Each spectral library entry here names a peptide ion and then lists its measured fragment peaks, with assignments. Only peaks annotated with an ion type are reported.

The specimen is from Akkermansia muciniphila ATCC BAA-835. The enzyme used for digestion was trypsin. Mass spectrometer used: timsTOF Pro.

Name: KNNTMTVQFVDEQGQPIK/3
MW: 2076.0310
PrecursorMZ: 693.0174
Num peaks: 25
357.249 55 y3
395.199 14 b7++
458.239 11 b4
485.308 11 y4
542.329 43 y5
580.801 9 y10++
589.274 21 b5
635.820 29 y11-H2O++
644.827 13 y11++
670.385 41 y6
672.307 48 b6-H2O
690.324 10 b6
771.382 28 b7-H2O
789.390 91 b7
799.430 31 y7
860.891 9 b15++
896.452 7 y8-H2O
897.426 15 y8-NH3
914.454 100 y8
917.446 94 b8
1013.521 52 y9
1047.488 9 b9-NH3
1064.516 70 b9
1160.589 7 y10
1575.711 8 b14-NH3
Match confidence: confident, 99%

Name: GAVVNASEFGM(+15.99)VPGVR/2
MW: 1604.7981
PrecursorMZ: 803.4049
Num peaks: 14
228.136 21 b3
327.206 48 b4
424.219 42 b5-NH3
428.265 100 y4
441.242 38 b5
527.325 44 y5
599.310 29 b7
674.365 55 y6
700.357 33 a8
728.359 46 b8
730.362 27 y14-H2O++
875.425 41 b9
932.441 29 b10
1094.516 54 y10
Match confidence: confident, 99%